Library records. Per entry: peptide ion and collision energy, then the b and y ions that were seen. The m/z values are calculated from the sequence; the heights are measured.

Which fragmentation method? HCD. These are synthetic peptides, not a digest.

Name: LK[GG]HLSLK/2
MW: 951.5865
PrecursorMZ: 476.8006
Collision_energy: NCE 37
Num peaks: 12
147.113 97 y1
260.197 26 y2
347.229 68 y3
356.229 13 b2
420.259 19 y6²⁺
460.313 38 y4
493.288 41 b3
597.372 100 y5
606.372 9 b4
693.404 22 b5
806.488 8 b6
839.510 21 y6

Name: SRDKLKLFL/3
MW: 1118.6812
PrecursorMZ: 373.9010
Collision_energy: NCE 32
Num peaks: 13
132.102 100 y1
244.140 19 b2
279.170 18 y2
300.677 16 b5²⁺
359.167 63 b3
364.724 51 b6²⁺
421.266 46 b7²⁺
487.262 56 b4
494.801 30 b8²⁺
520.349 10 y4
600.346 41 b5
728.441 44 b6
841.525 7 b7

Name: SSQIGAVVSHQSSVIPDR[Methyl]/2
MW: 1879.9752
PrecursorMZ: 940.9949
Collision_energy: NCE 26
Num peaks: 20
189.135 37 y1
303.130 16 b3
401.214 92 y3
416.214 9 b4
514.298 16 y4
643.341 14 b7
733.392 49 y14²⁺
742.409 12 b8
787.431 11 y7
789.934 33 y15²⁺
853.963 13 y16²⁺
915.489 26 y8
966.500 14 b10
1052.548 36 y9
1139.580 100 y10
1238.649 73 y11
1337.717 16 y12
1465.776 34 y14
1480.775 62 b15
1692.855 14 b17

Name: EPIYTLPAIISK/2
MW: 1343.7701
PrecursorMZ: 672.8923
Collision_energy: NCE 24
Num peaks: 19
147.113 3 y1
227.103 3 b2
234.145 15 y2
340.187 5 b3
347.229 11 y3
371.247 1 y7²⁺
460.313 3 y4
531.350 2 y5
559.845 7 y10²⁺
604.298 3 b5
608.371 11 y11²⁺
628.403 100 y6
717.382 3 b6
741.487 51 y7
842.535 86 y8
885.472 1 b8
998.556 2 b9
1005.598 44 y9
1118.682 13 y10

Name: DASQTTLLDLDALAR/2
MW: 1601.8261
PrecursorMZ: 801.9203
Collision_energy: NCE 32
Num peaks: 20
175.119 17 y1
187.071 36 b2
246.156 14 y2
274.103 12 b3
359.240 8 y3
402.162 7 b4
430.277 39 y4
503.210 12 b5
545.304 20 y5
604.257 4 b6
658.388 43 y6
717.341 3 b7
773.415 82 y7
830.425 1 b8
886.499 100 y8
999.583 55 y9
1100.631 68 y10
1201.679 57 y11
1329.737 3 y12
1416.769 2 y13

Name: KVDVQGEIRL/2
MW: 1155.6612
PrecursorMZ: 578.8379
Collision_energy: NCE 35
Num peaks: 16
132.102 4 y1
228.171 18 b2
288.203 16 y2
314.177 2 b6²⁺
343.198 20 b3
401.287 41 y3
442.266 7 b4
513.291 4 b9²⁺
530.330 4 y4
570.325 16 b5
587.351 37 y5
715.410 43 y6
756.389 4 b7
814.478 45 y7
929.505 100 y8
1028.573 43 y9

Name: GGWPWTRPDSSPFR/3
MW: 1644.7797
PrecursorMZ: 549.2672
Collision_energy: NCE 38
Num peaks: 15
115.050 1 b2
175.119 23 y1
210.124 1 y3²⁺
301.130 5 b3
322.187 1 y2
419.240 5 y3
481.246 5 y8²⁺
506.272 3 y4
531.770 36 y9²⁺
593.304 29 y5
624.810 68 y10²⁺
673.336 100 y11²⁺
708.331 2 y6
766.376 1 y12²⁺
805.384 22 y7